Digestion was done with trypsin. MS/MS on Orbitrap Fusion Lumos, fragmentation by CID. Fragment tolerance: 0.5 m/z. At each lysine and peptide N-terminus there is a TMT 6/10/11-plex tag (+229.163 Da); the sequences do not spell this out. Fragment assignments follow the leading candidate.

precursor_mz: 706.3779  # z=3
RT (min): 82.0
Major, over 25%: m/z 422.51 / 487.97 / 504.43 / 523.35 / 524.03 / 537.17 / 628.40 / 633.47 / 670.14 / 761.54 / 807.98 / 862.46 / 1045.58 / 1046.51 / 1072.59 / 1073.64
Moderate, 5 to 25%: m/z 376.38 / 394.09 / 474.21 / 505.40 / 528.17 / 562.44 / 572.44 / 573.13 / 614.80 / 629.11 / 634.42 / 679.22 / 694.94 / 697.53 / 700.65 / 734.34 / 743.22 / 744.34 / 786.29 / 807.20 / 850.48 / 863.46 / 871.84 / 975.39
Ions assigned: 376.38 y1 +K, 504.43 y2 +Q, 633.47 y3 +E, 761.54 y4 +Q, 1072.59 y7 +PLT, 537.17 y7++, 422.51 b5++, 487.97 b6++ +M, 1045.58 b7 +A, 523.35 b7++, 628.40 b9++ +PL, 679.22 b10++ +T, 743.22 b11++ +Q, 871.84 b13++ +EQ, 670.14 b10-H2O++, 862.46 y5 or b13-H2O++, 700.65 precursor-H2O+++, 505.40 y2 isotope, 634.42 y3 isotope
First choice: YQQHGMAPLTQEQK
Reliability: secure
Chemical formula: C87[13C]8H151N23[15N]2O27S | Calculated mass: 2116.1141 Da | Precursor mass error: -1.1 ppm | Matched intensity: 61% | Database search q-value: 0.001 | Measured neutral mass: 2116.112 Da